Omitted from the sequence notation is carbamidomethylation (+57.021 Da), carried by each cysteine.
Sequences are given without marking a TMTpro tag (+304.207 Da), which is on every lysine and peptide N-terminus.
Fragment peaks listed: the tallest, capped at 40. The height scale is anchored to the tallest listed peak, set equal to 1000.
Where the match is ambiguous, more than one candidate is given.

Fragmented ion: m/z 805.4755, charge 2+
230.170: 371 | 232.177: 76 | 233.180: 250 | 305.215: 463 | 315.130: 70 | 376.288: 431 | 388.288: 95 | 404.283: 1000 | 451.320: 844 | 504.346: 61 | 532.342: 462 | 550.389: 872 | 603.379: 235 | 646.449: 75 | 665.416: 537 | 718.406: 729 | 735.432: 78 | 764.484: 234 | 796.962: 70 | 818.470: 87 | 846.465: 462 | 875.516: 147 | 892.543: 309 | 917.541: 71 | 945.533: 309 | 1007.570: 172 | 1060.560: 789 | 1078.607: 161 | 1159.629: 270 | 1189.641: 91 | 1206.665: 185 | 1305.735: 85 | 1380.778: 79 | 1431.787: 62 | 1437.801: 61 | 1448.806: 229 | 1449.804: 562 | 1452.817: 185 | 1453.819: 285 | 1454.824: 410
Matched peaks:
| m/z | ion |
|---|---|
| 305.215 | intact tag |
| 315.130 | internal QAD |
| 376.288 | a(1) |
| 404.283 | b(1) |
| 451.320 | y(1) |
| 504.346 | a(2) |
| 532.342 | b(2) |
| 550.389 | y(2) |
| 603.379 | b(3) |
| 665.416 | y(3) |
| 718.406 | b(4) |
| 764.484 | y(4) |
| 796.962 | p-17^2+ |
| 818.470 | a(5) |
| 846.465 | b(5) |
| 875.516 | y(5)-17 |
| 892.543 | y(5) |
| 917.541 | a(6) |
| 945.533 | b(6) |
| 1007.570 | y(6) |
| 1060.560 | b(7) |
| 1078.607 | y(7) |
| 1159.629 | b(8) |
| 1189.641 | y(8)-17 |
| 1206.665 | y(8) |
Suggested sequence: VQADQVDVK (almost certain)
Modifications: only the fixed ones
Elemental formula: C58[13C]14H122N14[15N]4O22
Explained intensity: 76%
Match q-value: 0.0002
From protein: Protein AHNAK2 (AHNAK2, Q8IVF2)
Precursor neutral mass: 1608.936 Da
Residues whose order the peaks leave open: none

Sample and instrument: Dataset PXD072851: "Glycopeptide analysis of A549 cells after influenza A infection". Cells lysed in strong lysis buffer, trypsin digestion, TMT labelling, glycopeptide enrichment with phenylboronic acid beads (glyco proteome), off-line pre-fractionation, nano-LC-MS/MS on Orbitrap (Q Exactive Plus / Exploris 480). Sample conditions: organism: Homo sapiens; influenza A virus; strain: A549; material: cells; fraction: F14. Protease used: trypsin. Fragmentation mode: HCD.